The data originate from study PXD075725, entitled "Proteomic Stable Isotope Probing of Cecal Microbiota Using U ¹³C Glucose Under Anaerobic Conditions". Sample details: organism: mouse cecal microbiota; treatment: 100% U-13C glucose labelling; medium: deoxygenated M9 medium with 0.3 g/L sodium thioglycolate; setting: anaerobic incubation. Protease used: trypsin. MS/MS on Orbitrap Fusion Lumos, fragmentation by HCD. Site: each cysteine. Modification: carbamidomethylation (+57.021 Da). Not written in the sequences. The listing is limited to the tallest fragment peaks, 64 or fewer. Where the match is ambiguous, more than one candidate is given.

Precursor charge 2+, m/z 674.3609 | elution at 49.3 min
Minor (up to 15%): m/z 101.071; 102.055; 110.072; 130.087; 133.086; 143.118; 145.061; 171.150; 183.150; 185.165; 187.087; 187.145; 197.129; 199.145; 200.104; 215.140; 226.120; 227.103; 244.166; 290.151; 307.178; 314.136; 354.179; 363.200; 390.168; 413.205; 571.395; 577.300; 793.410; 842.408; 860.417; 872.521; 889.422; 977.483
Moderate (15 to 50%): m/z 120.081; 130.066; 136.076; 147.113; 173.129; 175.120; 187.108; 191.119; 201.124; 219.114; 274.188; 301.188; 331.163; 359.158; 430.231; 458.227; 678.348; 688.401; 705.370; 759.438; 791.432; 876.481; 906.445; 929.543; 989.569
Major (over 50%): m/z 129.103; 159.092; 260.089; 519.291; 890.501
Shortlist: {"SGDVVVITFEGPK": "99%"}
Molecular formula: C61H98N14O20; Monoisotopic mass: 1346.7082 Da; Explained intensity: 43%; Backbone bonds with an ion: 11 of 12; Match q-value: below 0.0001; Residues the ladder does not order: S1-G2
Fragment ions:
- y(1), 147.113
- y(2), 244.166
- y(3), 301.188
- y(4), 430.231
- y(5), 577.300
- y(6), 678.348
- y(7), 791.432
- y(8), 890.501
- y(9), 989.569
- b(2), 145.061
- b(3), 260.089
- b(4), 359.158
- b(5), 458.227
- y(1)-H2O, 129.103
- y(1)-NH3, 130.087
- y(4)-NH3, 413.205
- y(6)-NH3^2+, 331.163
- immonium E, 102.055
- immonium F, 120.081
Likely co-fragmented peptide: FAAQGIATVVDVR (2+), giving y(1) 175.120, b(2) 219.114, y(2) 274.188, b(3) 290.151, y(6) 688.401, y(7) 759.438, y(8) 872.521, y(9) 929.543